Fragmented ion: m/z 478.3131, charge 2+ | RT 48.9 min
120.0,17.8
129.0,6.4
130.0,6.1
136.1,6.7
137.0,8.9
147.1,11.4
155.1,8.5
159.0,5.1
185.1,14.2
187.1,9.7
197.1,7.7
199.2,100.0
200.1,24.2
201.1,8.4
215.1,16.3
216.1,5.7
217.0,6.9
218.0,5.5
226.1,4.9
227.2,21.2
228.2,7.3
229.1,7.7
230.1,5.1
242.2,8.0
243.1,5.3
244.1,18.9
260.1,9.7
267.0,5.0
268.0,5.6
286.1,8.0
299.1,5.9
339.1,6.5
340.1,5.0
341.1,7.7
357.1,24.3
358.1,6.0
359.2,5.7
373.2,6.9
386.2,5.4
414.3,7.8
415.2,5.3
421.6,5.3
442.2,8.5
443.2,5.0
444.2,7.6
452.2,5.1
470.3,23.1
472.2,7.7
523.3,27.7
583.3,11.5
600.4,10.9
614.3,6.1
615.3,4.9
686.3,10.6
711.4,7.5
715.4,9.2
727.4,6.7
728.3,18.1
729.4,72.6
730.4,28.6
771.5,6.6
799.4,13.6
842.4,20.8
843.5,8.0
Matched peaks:
m/z 147.1: y1
m/z 260.1: y2
m/z 373.2: y3
m/z 600.4: y5
m/z 729.4: y6
m/z 842.4: y7
m/z 227.2: b2
m/z 470.3: b4
m/z 583.3: b5
m/z 129.0: y1-18
m/z 242.2: y2-18
m/z 711.4: y6-18
m/z 452.2: b4-18
m/z 199.2: a2
m/z 442.2: a4
m/z 730.4: y6 iso1
m/z 843.5: y7 iso1
Call: LIENLIIK
Assignment confidence: 60%
Other possibilities: LINEILLK, probability 30%
Measured neutral mass: 954.612 Da

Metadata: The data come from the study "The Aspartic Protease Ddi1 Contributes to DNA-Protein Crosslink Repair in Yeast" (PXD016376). Organism: Saccharomyces cerevisiae. Conditions of this sample: material: chromatin fraction. Enzymatic digestion was performed using trypsin. Fragmentation by HCD; spectra measured on Orbitrap Fusion. Low-resolution MS/MS; allow 0.5 m/z on fragment masses.